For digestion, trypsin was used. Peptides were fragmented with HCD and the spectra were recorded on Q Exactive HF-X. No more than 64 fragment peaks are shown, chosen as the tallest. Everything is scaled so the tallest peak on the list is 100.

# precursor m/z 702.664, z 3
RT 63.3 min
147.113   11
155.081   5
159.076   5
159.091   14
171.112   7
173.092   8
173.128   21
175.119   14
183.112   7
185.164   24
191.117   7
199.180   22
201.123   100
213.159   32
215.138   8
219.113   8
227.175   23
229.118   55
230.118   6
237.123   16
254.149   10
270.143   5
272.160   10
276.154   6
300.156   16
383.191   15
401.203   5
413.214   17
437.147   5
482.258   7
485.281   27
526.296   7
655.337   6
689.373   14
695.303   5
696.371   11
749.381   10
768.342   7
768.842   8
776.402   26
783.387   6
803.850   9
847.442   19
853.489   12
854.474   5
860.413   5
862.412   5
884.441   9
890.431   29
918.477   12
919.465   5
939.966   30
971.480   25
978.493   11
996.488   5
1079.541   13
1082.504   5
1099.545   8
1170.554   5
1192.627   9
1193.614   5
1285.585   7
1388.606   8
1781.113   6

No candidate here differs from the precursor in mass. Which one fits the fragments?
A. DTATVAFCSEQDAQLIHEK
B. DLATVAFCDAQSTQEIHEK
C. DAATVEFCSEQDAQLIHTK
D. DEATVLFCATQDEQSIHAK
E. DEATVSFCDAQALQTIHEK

Candidate B, DLATVAFCDAQSTQEIHEK. b and y ions matched: 4 for A, 17 for B, 1 for C, 1 for D and 4 for E.

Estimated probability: 99%
Peaks accounted for: 147.113 y1; 201.123 a2; 229.118 b2; 272.160 a3; 276.154 y2; 300.156 b3; 383.191 b4-H2O; 401.203 b4; 413.214 y3; 437.147 internal AFCD; 482.258 b5-H2O; 526.296 y4; 655.337 y5; 768.342 y13++; 768.842 y13++ isotope; 783.387 y6; 803.850 y14++; 884.441 y7; 971.480 y8; 1082.504 y9-NH3; 1099.545 y9; 1170.554 y10; 1285.585 y11; 1388.606 y12